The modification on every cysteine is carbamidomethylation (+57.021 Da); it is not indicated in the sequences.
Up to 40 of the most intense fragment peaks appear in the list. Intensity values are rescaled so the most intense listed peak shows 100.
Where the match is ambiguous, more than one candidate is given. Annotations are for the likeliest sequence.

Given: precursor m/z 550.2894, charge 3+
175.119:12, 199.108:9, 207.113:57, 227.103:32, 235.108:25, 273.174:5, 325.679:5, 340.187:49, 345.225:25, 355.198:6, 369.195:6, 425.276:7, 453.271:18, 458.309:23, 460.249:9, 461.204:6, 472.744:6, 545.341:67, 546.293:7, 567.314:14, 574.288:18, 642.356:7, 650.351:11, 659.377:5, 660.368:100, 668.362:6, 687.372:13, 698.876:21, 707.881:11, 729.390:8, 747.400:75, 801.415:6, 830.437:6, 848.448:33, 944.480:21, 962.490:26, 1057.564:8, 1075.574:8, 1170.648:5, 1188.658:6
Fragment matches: y1 (175.119), int. PE-CO (199.108), a2 (207.113), int. PE (227.103), b2 (235.108), y4(2+) (273.174), int. PEL (340.187), y2 (345.225), int. PELL (453.271), y3 (458.309), b4 (461.204), y8-H2O(2+) (472.744), y4 (545.341), a5 (546.293), int. PELLN (567.314), b5 (574.288), y5-H2O (642.356), y11-H2O(2+) (650.351), a6 (659.377), y5 (660.368), int. PELLNT (668.362), b6 (687.372), y12-H2O(2+) (698.876), y12(2+) (707.881), y6-H2O (729.390), y6 (747.400), b7 (801.415), y7-H2O (830.437), y7 (848.448), y8-H2O (944.480), y8 (962.490), y9-H2O (1057.564), y9 (1075.574), y10-H2O (1170.648), y10 (1188.658)
Hits:
- YAPELLNTSDSLK[Acetyl]R: fairly confident, 90%
Modifications: acetylation on K13
Formula: C72H117N19O25
Precursor error: -0.3 ppm
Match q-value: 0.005
Order not fixed by the main ion series: Y1-A2, P3-E4

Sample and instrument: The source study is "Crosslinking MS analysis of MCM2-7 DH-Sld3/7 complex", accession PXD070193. The sample analysed here came from Saccharomyces cerevisiae. Proteolysis was carried out with trypsin. Note that the instrument was Orbitrap Fusion Lumos.